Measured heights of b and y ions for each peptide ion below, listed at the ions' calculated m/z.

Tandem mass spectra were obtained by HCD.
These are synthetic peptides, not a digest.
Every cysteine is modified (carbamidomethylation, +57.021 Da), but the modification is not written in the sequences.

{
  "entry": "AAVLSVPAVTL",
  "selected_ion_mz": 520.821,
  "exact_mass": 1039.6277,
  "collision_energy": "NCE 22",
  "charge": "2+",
  "peaks": [[132.102, 44, "y1"], [143.081, 7, "b2"], [233.150, 100, "y2"], [242.150, 34, "b3"], [355.234, 10, "b4"], [403.255, 9, "y4"], [442.266, 19, "b5"], [500.308, 90, "y5"], [541.334, 30, "b6"], [599.376, 10, "y6"], [686.408, 11, "y7"], [709.424, 9, "b8"], [808.493, 16, "b9"]]
}

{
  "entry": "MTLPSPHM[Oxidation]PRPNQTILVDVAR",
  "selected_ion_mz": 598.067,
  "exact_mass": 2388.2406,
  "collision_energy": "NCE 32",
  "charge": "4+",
  "peaks": [[175.119, 34, "y1"], [233.095, 40, "b2"], [246.156, 7, "y2"], [280.164, 9, "y5^2"], [345.224, 42, "y3"], [460.251, 49, "y4"], [559.320, 54, "y5"], [588.318, 33, "y15^3"], [620.668, 91, "y16^3"], [644.006, 7, "b17^3"], [649.679, 13, "y17^3"], [672.404, 85, "y6"], [682.030, 100, "y18^3"], [719.725, 22, "y19^3"], [739.926, 73, "y13^2"], [752.363, 15, "b13^2"], [785.488, 19, "y7"], [802.887, 31, "b14^2"], [813.443, 42, "y14^2"], [859.429, 13, "b15^2"], [881.973, 21, "y15^2"], [930.499, 40, "y16^2"], [974.015, 25, "y17^2"], [1022.541, 49, "y18^2"], [1023.019, 45, "b18^2"]]
}

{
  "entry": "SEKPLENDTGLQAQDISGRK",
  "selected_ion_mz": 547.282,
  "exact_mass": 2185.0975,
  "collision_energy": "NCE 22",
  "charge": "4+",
  "peaks": [[217.082, 18, "b2"], [280.679, 1, "y5^2"], [342.682, 9, "b6^2"], [345.177, 2, "b3"], [372.544, 2, "y10^3"], [391.551, 2, "y11^3"], [399.703, 8, "b7^2"], [425.233, 10, "y12^3"], [437.741, 10, "y8^2"], [447.267, 4, "y4"], [457.217, 21, "b8^2"], [501.590, 8, "y14^3"], [501.770, 23, "y9^2"], [507.741, 19, "b9^2"], [536.251, 3, "b10^2"], [544.604, 2, "y15^3"], [555.314, 6, "b5"], [558.312, 14, "y10^2"], [560.352, 2, "y5"], [586.823, 100, "y11^2"], [592.793, 2, "b11^2"], [614.650, 6, "y17^3"], [637.347, 50, "y12^2"], [657.348, 41, "y18^3"], [675.378, 3, "y6"], [684.356, 14, "b6"], [694.860, 25, "y13^2"], [700.362, 5, "y19^3"], [751.882, 22, "y14^2"], [798.399, 3, "b7"], [803.437, 1, "y7"], [816.403, 1, "y15^2"], [874.474, 2, "y8"], [913.426, 7, "b8"], [921.471, 1, "y17^2"], [1071.495, 2, "b10"]]
}

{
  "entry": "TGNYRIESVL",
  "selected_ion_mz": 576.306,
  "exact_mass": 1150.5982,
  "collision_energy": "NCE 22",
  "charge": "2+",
  "peaks": [[132.102, 44, "y1"], [159.076, 7, "b2"], [231.170, 25, "y2"], [273.119, 8, "b3"], [318.202, 11, "y3"], [417.709, 7, "b7^2"], [461.225, 39, "b8^2"], [497.272, 43, "y8^2"], [510.759, 74, "b9^2"], [705.368, 16, "b6"], [716.430, 8, "y6"], [834.410, 55, "b7"], [879.493, 12, "y7"], [921.442, 100, "b8"], [993.536, 15, "y8"], [1020.511, 99, "b9"], [1050.558, 7, "y9"]]
}

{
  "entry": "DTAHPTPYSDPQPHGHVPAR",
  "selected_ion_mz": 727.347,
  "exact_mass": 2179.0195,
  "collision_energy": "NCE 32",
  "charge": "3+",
  "peaks": [[175.119, 7, "y1"], [343.209, 19, "y3"], [387.212, 5, "y7^2"], [425.178, 44, "b4"], [435.738, 47, "y8^2"], [442.277, 5, "y4"], [499.768, 1, "y9^2"], [548.294, 100, "y10^2"], [579.336, 7, "y5"], [605.807, 1, "y11^2"], [623.278, 12, "b6"], [636.358, 22, "y6"], [649.323, 1, "y12^2"], [730.855, 1, "y13^2"], [773.417, 7, "y7"], [779.381, 29, "y14^2"], [829.905, 7, "y15^2"], [870.469, 52, "y8"], [878.432, 40, "y16^2"], [883.394, 3, "b8"], [919.416, 2, "b17^2"], [970.427, 4, "b9"], [1085.453, 52, "b10"], [1095.581, 16, "y10"], [1310.565, 8, "b12"]]
}

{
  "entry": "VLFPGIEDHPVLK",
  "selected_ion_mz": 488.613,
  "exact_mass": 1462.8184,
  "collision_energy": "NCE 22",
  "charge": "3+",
  "peaks": [[147.113, 1, "y1"], [213.160, 27, "b2"], [260.197, 2, "y2"], [360.228, 5, "b3"], [456.318, 2, "y4"], [504.280, 4, "y9^2"], [552.806, 77, "y10^2"], [593.377, 3, "y5"], [626.340, 100, "y11^2"], [682.882, 7, "y12^2"], [708.404, 1, "y6"], [837.446, 2, "y7"], [1007.552, 3, "y9"], [1104.605, 1, "y10"], [1105.568, 1, "b10"]]
}

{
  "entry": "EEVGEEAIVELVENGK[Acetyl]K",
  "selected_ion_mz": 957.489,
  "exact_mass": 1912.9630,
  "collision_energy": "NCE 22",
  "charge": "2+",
  "peaks": [[147.113, 8, "y1"], [259.092, 10, "b2"], [358.161, 6, "b3"], [374.240, 9, "y3"], [488.283, 23, "y4"], [544.225, 11, "b5"], [617.325, 48, "y5"], [673.268, 18, "b6"], [716.394, 34, "y6"], [744.305, 32, "b7"], [828.446, 35, "y15^2"], [829.478, 34, "y7"], [857.389, 59, "b8"], [956.457, 34, "b9"], [958.520, 84, "y8"], [1057.589, 100, "y9"], [1085.500, 21, "b10"], [1170.673, 54, "y10"], [1198.584, 9, "b11"], [1241.710, 50, "y11"], [1297.652, 18, "b12"], [1370.753, 33, "y12"], [1556.817, 19, "y14"]]
}

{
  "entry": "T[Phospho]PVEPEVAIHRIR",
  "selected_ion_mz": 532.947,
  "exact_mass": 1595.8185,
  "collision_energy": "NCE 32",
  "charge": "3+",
  "peaks": [[175.119, 4, "y1"], [288.203, 1, "y2"], [383.246, 2, "y6^2"], [432.780, 10, "y7^2"], [497.301, 2, "y8^2"], [545.828, 100, "y9^2"], [581.363, 2, "y4"], [610.349, 99, "y10^2"], [659.883, 64, "y11^2"], [708.410, 77, "y12^2"], [765.484, 1, "y6"], [864.553, 1, "y7"], [1090.648, 2, "y9"]]
}

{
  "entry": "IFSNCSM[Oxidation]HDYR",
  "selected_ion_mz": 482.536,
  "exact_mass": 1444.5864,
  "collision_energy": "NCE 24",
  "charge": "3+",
  "peaks": [[261.160, 13, "b2"], [338.182, 15, "y2"], [453.209, 2, "y3"], [492.687, 4, "y7^2"], [549.708, 6, "y8^2"], [590.268, 2, "y4"], [593.224, 100, "y9^2"], [666.758, 57, "y10^2"], [824.336, 2, "y6"]]
}

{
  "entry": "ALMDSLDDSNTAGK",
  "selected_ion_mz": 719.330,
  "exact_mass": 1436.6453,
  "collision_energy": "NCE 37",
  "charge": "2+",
  "peaks": [[147.113, 10, "y1"], [185.128, 100, "b2"], [204.134, 41, "y2"], [275.171, 38, "y3"], [376.219, 45, "y4"], [490.262, 24, "y5"], [518.228, 3, "b5"], [577.294, 56, "y6"], [692.321, 45, "y7"], [807.348, 96, "y8"], [920.432, 33, "y9"], [1007.464, 56, "y10"], [1122.491, 56, "y11"], [1253.531, 25, "y12"]]
}